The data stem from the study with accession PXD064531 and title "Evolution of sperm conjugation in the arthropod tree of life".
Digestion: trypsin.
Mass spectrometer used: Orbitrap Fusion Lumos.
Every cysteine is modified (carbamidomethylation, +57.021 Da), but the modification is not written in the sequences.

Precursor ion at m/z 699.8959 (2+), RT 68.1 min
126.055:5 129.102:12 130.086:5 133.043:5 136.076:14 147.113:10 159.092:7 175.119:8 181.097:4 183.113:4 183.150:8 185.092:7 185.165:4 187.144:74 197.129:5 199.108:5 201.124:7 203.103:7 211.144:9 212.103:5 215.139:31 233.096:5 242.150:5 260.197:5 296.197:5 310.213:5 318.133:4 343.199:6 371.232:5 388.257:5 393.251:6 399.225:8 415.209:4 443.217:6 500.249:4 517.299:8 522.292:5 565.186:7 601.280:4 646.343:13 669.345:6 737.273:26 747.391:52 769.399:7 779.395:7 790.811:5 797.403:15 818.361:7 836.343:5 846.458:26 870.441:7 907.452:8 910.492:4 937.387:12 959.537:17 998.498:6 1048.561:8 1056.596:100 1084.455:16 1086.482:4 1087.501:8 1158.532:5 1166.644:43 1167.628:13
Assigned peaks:
- 1056.596: y9
- 187.144: a2
- 747.391: y6
- 1166.644: y10-H2O
- 215.139: b2
- 846.458: y7
- 959.537: y8
- 1167.628: y10-NH3
- 646.343: y5
- 129.102: y1-H2O
- 147.113: y1
- 211.144: int(PL)
- 183.150: int(PL-CO)
- 517.299: y4
- 201.124: int(VT)
- 669.345: int(PLVTEE)
- 343.199: b3
- 260.197: y2
- 130.086: y1-NH3
- 310.213: int(PLV)
- 388.257: y3
- 371.232: y3-NH3
- 197.129: b2-H2O
- 242.150: int(IQ)
- 183.113: int(VT-H2O)
Call: TIQPLVTEEQLK (0.99)
Modified residues: none
Elemental formula: C62H107N15O21
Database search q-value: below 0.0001
Precursor neutral mass: 1397.777 Da